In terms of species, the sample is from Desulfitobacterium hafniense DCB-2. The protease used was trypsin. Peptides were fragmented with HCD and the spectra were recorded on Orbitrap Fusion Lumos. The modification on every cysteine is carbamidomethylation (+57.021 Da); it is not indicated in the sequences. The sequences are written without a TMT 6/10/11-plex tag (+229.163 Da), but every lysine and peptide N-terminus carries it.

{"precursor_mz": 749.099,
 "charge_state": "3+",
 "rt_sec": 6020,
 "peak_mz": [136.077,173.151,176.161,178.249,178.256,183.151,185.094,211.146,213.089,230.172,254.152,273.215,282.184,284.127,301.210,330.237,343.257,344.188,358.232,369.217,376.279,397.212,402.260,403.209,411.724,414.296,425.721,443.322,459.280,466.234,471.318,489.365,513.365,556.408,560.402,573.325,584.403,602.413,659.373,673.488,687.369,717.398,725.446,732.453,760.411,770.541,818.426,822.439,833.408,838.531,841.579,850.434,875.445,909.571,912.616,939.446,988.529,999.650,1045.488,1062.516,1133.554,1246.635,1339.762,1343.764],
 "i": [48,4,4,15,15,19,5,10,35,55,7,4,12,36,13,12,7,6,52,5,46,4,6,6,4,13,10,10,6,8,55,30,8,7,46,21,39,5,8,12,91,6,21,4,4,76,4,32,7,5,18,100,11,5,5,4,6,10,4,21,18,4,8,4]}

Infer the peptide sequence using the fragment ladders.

The precursor, m/z 749.099 with charge state 3+, has neutral mass 2244.275 Da.

The y ladder begins at 19.018 (water plus a proton) and is read from the C-terminus:
y1 376.279: +357.261 = K(+229.16)
y2 489.365: +113.086 = L/I
y3 560.402: +71.037 = A
y4 673.488: +113.086 = L/I
y5 770.541: +97.053 = P
y6 841.579: +71.038 = A
y7 912.616: +71.037 = A
y8 999.650: +87.034 = S
From the last y ion to the whole peptide (MH+): 1245.63 = residues left unassigned

b series from the N-terminal end, starting value H+ (1.007):
b1 301.210: +300.203 = A with the terminal +229.16
b2 402.260: +101.050 = T
b3 459.280: +57.020 = G
b4 573.325: +114.045 = N
b5 687.369: +114.044 = N
b6 850.434: +163.065 = Y
b8 1062.516: +212.082 = tentatively D + P, order unknown
b9 1133.554: +71.038 = A
b10 1246.635: +113.081 = L/I

That gives ATGNNY<212.082>ALSAAPLALK; these steps do not settle the rest. Each L may be isoleucine.

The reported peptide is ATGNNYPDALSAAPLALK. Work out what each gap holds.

- PD: calculated 212.080, observed 212.082
The whole peptide comes to 2244.252 Da, against 2244.275 measured.

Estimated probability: 0.99
Fragment assignments:
136.077 → Y immonium
183.151 → PL-CO internal
185.094 → PD-CO internal
211.146 → PL internal
213.089 → PD internal
230.172 → tag ion
273.215 → a1
282.184 → APL internal
284.127 → PDA internal
301.210 → b1
376.279 → y1
397.212 → PDAL internal
402.260 → b2
459.280 → b3
489.365 → y2
560.402 → y3
573.325 → b4
659.373 → a5
673.488 → y4
687.369 → b5
770.541 → y5
822.439 → a6
833.408 → b6-NH3
841.579 → y6
850.434 → b6
912.616 → y7
999.650 → y8
1045.488 → b8-NH3
1062.516 → b8
1133.554 → b9
1246.635 → b10